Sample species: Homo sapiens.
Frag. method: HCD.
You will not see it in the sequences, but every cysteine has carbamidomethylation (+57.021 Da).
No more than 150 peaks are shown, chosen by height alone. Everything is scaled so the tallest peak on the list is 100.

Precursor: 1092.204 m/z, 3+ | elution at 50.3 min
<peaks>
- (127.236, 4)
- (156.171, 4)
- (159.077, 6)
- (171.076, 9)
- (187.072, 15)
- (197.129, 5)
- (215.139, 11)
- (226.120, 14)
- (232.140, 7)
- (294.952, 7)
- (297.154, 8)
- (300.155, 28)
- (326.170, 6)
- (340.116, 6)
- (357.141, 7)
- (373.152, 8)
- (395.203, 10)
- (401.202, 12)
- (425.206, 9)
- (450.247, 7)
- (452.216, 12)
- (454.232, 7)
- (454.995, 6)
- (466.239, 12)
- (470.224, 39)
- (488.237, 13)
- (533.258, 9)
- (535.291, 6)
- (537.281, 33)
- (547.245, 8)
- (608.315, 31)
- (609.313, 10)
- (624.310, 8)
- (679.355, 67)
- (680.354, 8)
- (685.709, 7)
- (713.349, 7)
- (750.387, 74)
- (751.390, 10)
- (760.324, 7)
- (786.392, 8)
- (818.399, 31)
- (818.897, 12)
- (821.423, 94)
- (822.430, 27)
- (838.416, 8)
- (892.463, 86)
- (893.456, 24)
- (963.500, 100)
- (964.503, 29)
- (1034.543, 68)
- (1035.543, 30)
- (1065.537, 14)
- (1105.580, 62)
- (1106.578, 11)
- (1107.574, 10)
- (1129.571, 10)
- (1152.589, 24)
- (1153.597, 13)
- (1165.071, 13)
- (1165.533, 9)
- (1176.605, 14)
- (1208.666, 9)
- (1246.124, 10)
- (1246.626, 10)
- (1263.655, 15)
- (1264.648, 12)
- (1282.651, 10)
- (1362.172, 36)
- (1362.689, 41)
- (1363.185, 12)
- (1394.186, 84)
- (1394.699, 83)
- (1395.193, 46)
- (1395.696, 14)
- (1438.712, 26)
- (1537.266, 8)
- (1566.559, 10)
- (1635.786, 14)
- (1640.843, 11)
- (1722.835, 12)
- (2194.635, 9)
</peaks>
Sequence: GELTSPGAAYAGLHNISPQM[+15.9949]SAAAAAAAAAAAYGR (prob. 0.99)
Modifications: oxidation on M20
Cleavages seen: 22 of 34
Protein match: Transducin-like enhancer protein 4 (TLE4, Q04727)
Protein's organism: Homo sapiens
Residues the ladder does not order: G1-E2, P6-A8, Y10-I16, P18-M20, G34-R35
Annotation: a2 159.077, b2 187.072, internal-LT-18 197.129, internal-LT 215.139, internal-PQ 226.120, y2 232.140, internal-PGAA 297.154, b3 300.155, internal-PQM[+15.9949] 373.152, y3 395.203, b4 401.202, y4 466.239, b5-18 470.224, b5 488.237, y5 537.281, y6 608.315, y6 isotope 609.313, b7-18 624.310, y7 679.355, y7 isotope 680.354, b8 713.349, y8 750.387, y8 isotope 751.390, y18^2+ 818.399, y18^2+ isotope 818.897, y9 821.423, y9 isotope 822.430, y10 892.463, y11 963.500, y11 isotope 964.503, y12 1034.543, y12 isotope 1035.543, y13 1105.580, y13 isotope 1106.578, y13 2nd isotope 1107.574, y14 1176.605, y26^2+ 1246.124, y26^2+ isotope 1246.626, y15 1263.655, y15 isotope 1264.648, y30^2+ 1394.186, y30^2+ isotope 1394.699, y30^2+ 2nd isotope 1395.193, y30^2+ 3rd isotope 1395.696, y18 1635.786, y19 1722.835